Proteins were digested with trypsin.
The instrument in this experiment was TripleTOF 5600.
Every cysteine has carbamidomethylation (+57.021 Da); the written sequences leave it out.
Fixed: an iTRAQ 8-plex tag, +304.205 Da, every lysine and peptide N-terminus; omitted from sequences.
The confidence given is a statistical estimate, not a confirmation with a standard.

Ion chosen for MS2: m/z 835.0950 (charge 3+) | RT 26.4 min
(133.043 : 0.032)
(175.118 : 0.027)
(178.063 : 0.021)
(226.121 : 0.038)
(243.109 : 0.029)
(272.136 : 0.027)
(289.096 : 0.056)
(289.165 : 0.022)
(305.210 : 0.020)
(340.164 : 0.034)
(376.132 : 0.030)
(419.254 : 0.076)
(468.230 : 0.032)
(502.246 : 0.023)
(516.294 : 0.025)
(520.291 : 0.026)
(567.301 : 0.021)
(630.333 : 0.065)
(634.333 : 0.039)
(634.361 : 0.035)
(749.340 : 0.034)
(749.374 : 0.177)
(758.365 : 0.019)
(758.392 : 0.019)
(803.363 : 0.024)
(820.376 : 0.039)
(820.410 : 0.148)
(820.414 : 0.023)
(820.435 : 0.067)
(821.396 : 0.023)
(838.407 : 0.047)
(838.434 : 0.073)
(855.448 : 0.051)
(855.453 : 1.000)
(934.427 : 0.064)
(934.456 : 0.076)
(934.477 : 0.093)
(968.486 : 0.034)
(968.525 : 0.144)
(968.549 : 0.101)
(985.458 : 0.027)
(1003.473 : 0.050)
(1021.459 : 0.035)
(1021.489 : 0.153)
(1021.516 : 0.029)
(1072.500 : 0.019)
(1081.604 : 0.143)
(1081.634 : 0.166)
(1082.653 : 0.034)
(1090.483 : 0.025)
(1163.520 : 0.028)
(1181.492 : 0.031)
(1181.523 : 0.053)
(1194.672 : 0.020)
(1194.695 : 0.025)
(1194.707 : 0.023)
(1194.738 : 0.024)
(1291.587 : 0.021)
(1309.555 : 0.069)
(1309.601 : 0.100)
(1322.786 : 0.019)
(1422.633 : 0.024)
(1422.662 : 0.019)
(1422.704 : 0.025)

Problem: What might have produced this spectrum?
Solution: NTNDANSCQIIIPQNQVNR
Confidence: very strong

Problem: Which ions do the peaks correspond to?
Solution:
749.37  b4
1021.49  b7
820.41  b5
968.53  y8
1081.60  y9
934.46  b6
419.25  b1
1309.56  b9
630.33  y5
1181.52  b8
855.45  y7
1003.47  b7-H2O
838.41  y7-NH3
340.16  internal-PQN
133.04  C(cam) immonium
376.13  internal-SCQ
1163.52  b8-H2O
175.12  y1
272.14  y2-NH3
1194.70  y10
516.29  y4
289.17  y2
1291.59  b9-H2O
1422.66  b10
758.39  y6

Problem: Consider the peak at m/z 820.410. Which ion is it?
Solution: At m/z 820.410 the ion is b5, which denotes the first 5 residues (NTNDA), charge 1+.

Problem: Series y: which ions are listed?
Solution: y1, y2, y4, y5, y6, y7, y8, y9 and y10.